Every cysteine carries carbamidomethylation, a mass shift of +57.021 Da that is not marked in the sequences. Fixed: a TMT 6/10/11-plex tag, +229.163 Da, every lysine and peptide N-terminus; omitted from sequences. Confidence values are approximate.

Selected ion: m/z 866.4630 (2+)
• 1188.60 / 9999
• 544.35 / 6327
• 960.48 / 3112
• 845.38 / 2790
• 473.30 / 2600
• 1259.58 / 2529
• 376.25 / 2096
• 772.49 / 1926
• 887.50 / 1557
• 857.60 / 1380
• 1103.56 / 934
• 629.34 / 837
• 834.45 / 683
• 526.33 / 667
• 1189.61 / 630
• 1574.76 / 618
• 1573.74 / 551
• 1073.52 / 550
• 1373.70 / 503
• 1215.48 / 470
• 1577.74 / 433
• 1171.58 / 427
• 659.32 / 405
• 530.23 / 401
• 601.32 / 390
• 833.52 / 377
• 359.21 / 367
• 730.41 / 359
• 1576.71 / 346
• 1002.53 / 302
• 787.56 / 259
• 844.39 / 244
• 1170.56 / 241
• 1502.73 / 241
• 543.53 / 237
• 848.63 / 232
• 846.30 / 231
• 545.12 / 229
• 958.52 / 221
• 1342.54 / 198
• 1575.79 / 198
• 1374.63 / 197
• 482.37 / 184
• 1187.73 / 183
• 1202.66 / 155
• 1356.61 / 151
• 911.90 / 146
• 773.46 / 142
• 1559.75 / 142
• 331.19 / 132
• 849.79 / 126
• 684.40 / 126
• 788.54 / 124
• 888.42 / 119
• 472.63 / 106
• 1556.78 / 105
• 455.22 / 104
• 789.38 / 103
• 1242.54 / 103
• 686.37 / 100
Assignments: 376.25 -> y(1), 544.35 -> y(3), 659.32 -> y(4), 772.49 -> y(5), 887.50 -> y(6), 1002.53 -> y(7), 1103.56 -> y(8), 1373.70 -> y(11), 530.23 -> b(3), 629.34 -> b(4), 730.41 -> b(5), 845.38 -> b(6), 960.48 -> b(7), 1073.52 -> b(8), 1188.60 -> b(9), 526.33 -> y(3)-H2O, 1170.56 -> b(9)-H2O, 1171.58 -> b(9)-NH3, 331.19 -> a(1), 601.32 -> a(4), 473.30 -> y(2) or b(2), 1259.58 -> b(10) or y(10), 857.60 -> p-H2O²⁺, 773.46 -> y(5) M+1, 846.30 -> b(6) M+1, 888.42 -> y(6) M+1, 1189.61 -> b(9) M+1, 1374.63 -> y(11) M+1
Putative peptide: ENGVTDDLDAPK
Reliability: 0.99
Formula: C68[13C]8H124N16[15N]2O27
Monoisotopic mass: 1730.9092 Da
Matched intensity: 84%
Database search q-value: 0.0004
Protein's organism: Homo sapiens
Residues whose order the peaks leave open: N2-G3, A10-P11

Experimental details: The sample material stems from Homo sapiens. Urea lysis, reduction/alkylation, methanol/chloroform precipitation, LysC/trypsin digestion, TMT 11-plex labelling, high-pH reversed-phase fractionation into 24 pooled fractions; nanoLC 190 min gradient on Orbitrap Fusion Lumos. Sample conditions: run type: fraction series; strain: Jurkat; material: cells; health: T-cell acute lymphoblastic leukemia cell line; time: 4 hours; tmt channels: vehicle (DMSO) x3, ALV1 1 µM, ALV2 1 µM; fraction: 2. Cleavage enzyme: trypsin. These are CID spectra acquired on Orbitrap Fusion Lumos. Fragment masses are of low resolution, good to about 0.5 m/z.